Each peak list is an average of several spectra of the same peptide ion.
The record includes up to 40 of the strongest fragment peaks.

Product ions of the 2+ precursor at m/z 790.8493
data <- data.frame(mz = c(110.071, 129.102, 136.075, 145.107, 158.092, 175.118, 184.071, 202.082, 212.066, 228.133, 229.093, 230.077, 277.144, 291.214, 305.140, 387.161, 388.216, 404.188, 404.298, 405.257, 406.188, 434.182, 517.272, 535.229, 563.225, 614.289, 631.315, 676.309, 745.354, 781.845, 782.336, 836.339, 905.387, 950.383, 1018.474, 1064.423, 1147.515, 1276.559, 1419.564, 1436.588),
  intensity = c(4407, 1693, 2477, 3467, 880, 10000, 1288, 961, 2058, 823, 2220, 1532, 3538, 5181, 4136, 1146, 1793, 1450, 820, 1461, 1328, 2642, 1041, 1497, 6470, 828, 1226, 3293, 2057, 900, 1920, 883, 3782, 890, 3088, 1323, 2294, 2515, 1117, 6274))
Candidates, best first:
1) (itraq4)-C(cam)EELC(cam)NNINDR: almost certain, 99%
Modifications: an iTRAQ 4-plex tag on the N-terminus, carbamidomethylation on C1 and carbamidomethylation on C5; Monoisotopic mass: 1579.6841 Da; Matched intensity: 70%; Bond coverage: 9 of 10
Marked peaks:
whole tag: 145.11
y1-NH3: 158.09
y1: 175.12
int(ND-CO): 202.08
int(NI): 228.13
int(NN): 229.09
int(ND): 230.08
a1: 277.14
b1: 305.14
y3-NH3: 387.16
y3: 404.19
a2: 406.19
b2: 434.18
y4: 517.27
a3: 535.23
b3: 563.23
y5-NH3: 614.29
y5: 631.32
b4: 676.31
y6: 745.35
parent-H2O 2+: 781.85
parent-NH3 2+: 782.34
b5: 836.34
y7: 905.39
b6: 950.38
y8: 1018.47
b7: 1064.42
y9: 1147.52
y10: 1276.56

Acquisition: Sample: Plasmodium falciparum. Fragmentation | HCD.